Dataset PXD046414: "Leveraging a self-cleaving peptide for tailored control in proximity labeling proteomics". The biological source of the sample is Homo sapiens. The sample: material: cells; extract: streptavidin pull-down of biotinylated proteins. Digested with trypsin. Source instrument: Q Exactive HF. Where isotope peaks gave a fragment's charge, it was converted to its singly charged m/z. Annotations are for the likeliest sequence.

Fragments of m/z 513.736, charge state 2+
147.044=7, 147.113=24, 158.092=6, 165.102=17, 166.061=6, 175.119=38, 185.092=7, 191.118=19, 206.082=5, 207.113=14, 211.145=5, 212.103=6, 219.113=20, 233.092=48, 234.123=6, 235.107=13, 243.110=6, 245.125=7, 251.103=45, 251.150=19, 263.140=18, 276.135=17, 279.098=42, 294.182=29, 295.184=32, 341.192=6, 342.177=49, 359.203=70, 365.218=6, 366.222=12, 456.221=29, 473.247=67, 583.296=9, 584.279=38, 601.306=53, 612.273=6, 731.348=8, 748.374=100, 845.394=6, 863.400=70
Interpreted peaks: 175.119 is y1, 359.203 is y3, 473.247 is y4, 601.306 is y5, 748.374 is y6, 863.400 is y7, 279.098 is b2, 158.092 is y1-NH3, 245.125 is y2-NH3, 341.192 is y3-H2O, 342.177 is y3-NH3, 456.221 is y4-NH3, 583.296 is y5-H2O, 584.279 is y5-NH3, 731.348 is y6-NH3, 845.394 is y7-H2O, 251.103 is a2, 185.092 is int PS, 212.103 is int NP, 243.110 is int QN, 276.135 is int FQ
Putative peptide: YDFQNPSR (high)
PTMs: none
Calculated mass: 1025.4567 Da
Matched intensity: 69%
Bonds covered: 6 of 7
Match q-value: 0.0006
Taxon: Homo sapiens
Measured neutral mass: 1025.457 Da